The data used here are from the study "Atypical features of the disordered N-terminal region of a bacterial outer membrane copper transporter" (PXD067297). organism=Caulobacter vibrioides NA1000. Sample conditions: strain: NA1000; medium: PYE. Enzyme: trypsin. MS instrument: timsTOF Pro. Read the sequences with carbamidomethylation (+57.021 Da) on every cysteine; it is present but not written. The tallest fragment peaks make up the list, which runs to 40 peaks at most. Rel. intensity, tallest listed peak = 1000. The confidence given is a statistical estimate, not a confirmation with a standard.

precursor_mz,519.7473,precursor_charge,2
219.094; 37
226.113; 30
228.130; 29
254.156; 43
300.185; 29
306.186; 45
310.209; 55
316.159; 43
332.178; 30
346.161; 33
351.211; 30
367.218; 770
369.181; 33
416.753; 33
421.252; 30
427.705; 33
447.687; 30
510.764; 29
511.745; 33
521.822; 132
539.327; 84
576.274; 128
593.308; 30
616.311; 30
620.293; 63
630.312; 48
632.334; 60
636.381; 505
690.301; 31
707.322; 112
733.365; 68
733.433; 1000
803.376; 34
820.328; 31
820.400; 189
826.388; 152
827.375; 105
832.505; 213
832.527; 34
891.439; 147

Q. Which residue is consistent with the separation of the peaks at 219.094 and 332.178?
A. The gap comes to 113.084. The residue that fits is leucine or isoleucine (L/I), residue mass 113.084.

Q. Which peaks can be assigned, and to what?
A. y2 +AE = 219.094 | y3 +L = 332.178 | b5 = 576.274 | b6 +M = 707.322 | b7 +L = 820.400 | b8 +A = 891.439 | b2-H2O = 226.113 | b6-NH3 = 690.301 | b7-NH3 = 803.376

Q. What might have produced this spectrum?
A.
#1 DKFQGMLAE, very likely, 95%

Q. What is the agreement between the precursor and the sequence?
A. Calculated m/z: 519.7499; error: -4.9 ppm.

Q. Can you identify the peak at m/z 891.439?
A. At m/z 891.439: b8, corresponding to the first 8 residues (DKFQGMLA), charge 1+.

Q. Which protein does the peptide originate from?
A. Guanylate kinase (gmk, Q9A7N9), residues 64 to 72.